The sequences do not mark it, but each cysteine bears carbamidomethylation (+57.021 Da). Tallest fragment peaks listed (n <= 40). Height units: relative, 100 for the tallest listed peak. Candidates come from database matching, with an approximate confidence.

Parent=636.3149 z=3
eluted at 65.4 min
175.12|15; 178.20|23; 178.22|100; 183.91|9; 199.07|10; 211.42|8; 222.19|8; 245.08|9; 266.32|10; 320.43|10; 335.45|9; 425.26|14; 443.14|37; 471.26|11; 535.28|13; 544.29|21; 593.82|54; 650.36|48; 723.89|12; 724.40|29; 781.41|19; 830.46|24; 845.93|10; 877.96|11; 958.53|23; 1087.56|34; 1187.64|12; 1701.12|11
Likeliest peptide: ESEDFIVEQYK[GG]HLR (confident)
Modifications: a diglycine remnant of ubiquitin on K11 | Elemental formula: C84H127N23O28 | Precursor error: +0.4 ppm | Matched intensity: 60% | Backbone bonds with an ion: 10 of 13 | Source protein: DNA replication licensing factor MCM6 (MCM6, Q14566) | Location: 589-602
Peak assignments:
* 175.12 = y1
* 199.07 = b2-H2O
* 245.08 = internal ED
* 425.26 = y3
* 443.14 = b4-H2O
* 471.26 = y6-NH3^2
* 535.28 = y7-H2O^2
* 544.29 = y7^2
* 593.82 = y8^2
* 650.36 = y9^2
* 723.89 = y10^2
* 781.41 = y11^2
* 830.46 = y5
* 845.93 = y12^2
* 958.53 = y6
* 1087.56 = y7

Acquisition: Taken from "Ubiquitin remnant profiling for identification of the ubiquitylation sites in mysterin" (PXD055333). Sample origin: Homo sapiens. The sample: strain: HEK293T; material: cells; extract: K-ε-GG ubiquitin remnant peptide enrichment. Cleaved with trypsin. Fragmentation by HCD; spectra measured on Orbitrap Fusion Lumos.